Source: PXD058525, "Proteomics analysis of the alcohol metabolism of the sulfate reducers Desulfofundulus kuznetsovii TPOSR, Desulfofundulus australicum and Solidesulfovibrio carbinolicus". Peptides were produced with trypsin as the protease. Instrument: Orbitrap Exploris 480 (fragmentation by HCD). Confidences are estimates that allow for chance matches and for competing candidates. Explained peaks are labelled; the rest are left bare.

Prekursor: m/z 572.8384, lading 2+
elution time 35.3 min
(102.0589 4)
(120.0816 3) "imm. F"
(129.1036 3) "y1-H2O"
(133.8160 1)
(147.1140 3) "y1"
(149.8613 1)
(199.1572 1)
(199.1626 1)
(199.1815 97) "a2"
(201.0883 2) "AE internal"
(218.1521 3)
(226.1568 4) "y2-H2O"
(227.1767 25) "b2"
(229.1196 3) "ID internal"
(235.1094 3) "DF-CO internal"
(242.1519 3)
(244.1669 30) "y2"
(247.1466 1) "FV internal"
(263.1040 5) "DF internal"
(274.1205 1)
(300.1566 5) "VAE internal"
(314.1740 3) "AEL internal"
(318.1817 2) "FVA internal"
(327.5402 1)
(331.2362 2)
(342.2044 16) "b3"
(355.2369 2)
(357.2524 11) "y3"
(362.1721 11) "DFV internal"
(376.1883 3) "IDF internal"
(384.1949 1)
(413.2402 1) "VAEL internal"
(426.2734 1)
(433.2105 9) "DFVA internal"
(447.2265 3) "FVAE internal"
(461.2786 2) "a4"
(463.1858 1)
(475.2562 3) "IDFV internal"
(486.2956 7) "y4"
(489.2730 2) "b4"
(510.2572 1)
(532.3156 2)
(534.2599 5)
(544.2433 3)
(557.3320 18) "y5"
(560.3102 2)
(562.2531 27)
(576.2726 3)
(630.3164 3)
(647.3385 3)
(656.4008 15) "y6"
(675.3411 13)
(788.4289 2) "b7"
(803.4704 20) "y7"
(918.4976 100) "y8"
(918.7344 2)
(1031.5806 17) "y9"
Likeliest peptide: IIDFVAELPK (very high)
PTMs: none
Error: +7.2 ppm
Intensity explained: 83%
Bond coverage: 9 of 9
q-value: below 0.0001
Residues whose order the peaks leave open: none